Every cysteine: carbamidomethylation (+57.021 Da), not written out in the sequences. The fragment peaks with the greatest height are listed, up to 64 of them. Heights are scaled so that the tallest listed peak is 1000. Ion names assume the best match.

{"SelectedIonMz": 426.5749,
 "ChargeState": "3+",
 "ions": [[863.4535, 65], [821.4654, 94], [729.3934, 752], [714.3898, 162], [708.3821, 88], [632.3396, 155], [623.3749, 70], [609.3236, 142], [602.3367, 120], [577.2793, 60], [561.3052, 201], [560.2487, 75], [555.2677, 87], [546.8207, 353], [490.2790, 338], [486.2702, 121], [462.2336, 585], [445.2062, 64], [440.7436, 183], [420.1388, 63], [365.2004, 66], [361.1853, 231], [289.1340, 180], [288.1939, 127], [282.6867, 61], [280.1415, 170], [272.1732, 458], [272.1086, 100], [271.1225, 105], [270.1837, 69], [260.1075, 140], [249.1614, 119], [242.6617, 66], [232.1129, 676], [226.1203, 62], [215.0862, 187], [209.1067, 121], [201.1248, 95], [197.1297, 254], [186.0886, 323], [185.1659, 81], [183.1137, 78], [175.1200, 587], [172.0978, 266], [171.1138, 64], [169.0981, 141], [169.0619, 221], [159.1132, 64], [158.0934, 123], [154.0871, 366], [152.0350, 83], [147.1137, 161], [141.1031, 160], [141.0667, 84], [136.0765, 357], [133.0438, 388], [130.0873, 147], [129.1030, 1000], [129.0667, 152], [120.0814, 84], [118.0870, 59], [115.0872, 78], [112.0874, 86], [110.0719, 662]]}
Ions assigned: 175.1200 (y1 +R), 272.1732 (y2 +P), 490.2790 (y4 +FA), 546.8207 (y10^2), 186.0886 (b2 +AN), 602.3367 (b6), 169.0619 (b2-17), 158.0934 (a2), 270.1837 (internal-LGV), 112.0874 (imm. R-17), 120.0814 (imm. F)
Ranking:
* ANLGVFSVFAPR [good]
Calculated mass: 1276.6928 Da
Intensity explained: 21%
Bonds covered: 5 of 11
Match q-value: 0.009
Residues the ladder does not order: A1-N2, L3-F6, S7-V8, F9-A10

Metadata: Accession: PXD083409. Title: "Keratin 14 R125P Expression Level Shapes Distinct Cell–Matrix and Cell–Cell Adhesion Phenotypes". Organism: Homo sapiens. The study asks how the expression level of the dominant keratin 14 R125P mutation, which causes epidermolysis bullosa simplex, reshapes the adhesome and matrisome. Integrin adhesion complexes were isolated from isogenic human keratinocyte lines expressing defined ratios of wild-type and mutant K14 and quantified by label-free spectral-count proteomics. The sample: material: integrin adhesion complexes from keratinocytes; time: 72 h culture; extract: DTBP-crosslinked integrin adhesion complex isolation, in-gel trypsin digestion. Peptides were generated by digestion with trypsin. The instrument used was Q Exactive HF.